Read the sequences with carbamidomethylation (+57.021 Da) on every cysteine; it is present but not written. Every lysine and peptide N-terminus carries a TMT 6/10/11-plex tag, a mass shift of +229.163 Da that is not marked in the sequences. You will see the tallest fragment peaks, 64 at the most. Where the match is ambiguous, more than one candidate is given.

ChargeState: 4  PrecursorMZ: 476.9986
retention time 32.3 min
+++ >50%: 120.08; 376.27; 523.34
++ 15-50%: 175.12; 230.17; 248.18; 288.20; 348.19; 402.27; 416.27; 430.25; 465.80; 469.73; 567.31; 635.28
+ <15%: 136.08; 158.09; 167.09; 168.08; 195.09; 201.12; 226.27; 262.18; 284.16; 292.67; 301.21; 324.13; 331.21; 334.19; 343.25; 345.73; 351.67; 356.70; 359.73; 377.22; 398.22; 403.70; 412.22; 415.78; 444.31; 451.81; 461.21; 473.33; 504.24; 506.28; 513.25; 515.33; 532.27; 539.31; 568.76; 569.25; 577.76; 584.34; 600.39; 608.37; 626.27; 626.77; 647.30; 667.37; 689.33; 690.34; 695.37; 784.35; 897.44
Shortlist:
- AEHQQDSEDLFK: 99%
Explained intensity: 63% | Bonds covered: 11 of 11 | From protein: SUN domain-containing protein 2 (SUN2, Q9UH99) | Observed mass: 1903.965 Da | Residues the ladder does not order: none
Labelled peaks:
- 120.08: immonium F
- 230.17: whole tag
- 262.18: y2^2
- 284.16: b3^2
- 301.21: b1
- 348.19: b4^2
- 376.27: y1
- 403.70: b5-17^2
- 412.22: b5^2
- 430.25: b2
- 461.21: b6-17^2
- 469.73: b6^2
- 504.24: b7-18^2
- 513.25: b7^2
- 523.34: y2
- 539.31: a3
- 567.31: b3
- 568.76: b8-18^2
- 569.25: b8-17^2
- 577.76: b8^2
- 626.27: b9-18^2
- 626.77: b9-17^2
- 635.28: b9^2
- 667.37: a4
- 695.37: b4

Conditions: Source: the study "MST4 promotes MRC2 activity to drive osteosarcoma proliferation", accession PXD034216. This sample is of Homo sapiens origin. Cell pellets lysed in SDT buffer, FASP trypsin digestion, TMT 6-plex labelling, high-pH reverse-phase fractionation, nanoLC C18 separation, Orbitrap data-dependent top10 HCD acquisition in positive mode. The sample: strain: SaOS-2; material: osteosarcoma cells; tmt mix: MST4 overexpression and empty vector control, three replicates each. The proteins had been digested by trypsin. Tandem mass spectra were obtained on Orbitrap Fusion by means of HCD fragmentation.